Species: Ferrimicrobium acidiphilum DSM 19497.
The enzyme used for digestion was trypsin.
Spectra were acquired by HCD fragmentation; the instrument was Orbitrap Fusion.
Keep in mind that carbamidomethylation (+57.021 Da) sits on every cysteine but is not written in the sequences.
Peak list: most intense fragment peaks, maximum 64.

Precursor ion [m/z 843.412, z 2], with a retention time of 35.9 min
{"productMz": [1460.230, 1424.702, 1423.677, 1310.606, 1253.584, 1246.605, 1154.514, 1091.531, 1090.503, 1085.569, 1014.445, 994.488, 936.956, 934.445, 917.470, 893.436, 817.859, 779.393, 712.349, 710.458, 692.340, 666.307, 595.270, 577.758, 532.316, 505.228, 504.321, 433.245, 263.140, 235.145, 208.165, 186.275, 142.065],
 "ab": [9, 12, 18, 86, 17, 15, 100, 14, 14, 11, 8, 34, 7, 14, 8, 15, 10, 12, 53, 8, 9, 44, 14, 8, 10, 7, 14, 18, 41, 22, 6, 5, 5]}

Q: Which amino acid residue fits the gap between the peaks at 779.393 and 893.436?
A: The spacing comes out at 114.043. That corresponds to asparagine (N), residue mass 114.043.

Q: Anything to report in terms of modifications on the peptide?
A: Yes (oxidation on M12).

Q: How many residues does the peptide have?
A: Residue count: 14.

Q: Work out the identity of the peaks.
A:
1154.514	y9
1310.606	y11
712.349	y12^2+
666.307	y5
263.140	b2
994.488	y8
235.145	a2
1423.677	y12
433.245	b4
1253.584	y10
1246.605	y11-CH4SO
893.436	y7
595.270	y4
504.321	a5
779.393	y6
532.316	b5
692.340	b6
577.758	y9^2+

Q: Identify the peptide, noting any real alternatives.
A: {"YVIGVCTNIACM[+15.9949]LR": 0.99}

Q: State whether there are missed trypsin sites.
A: Zero missed sites.

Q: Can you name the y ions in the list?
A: y4, y5, y6, y7, y8, y9, y10, y11 and y12.

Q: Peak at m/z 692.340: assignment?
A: At m/z 692.340: b6, corresponding to the first 6 residues (YVIGVC), charge 1+.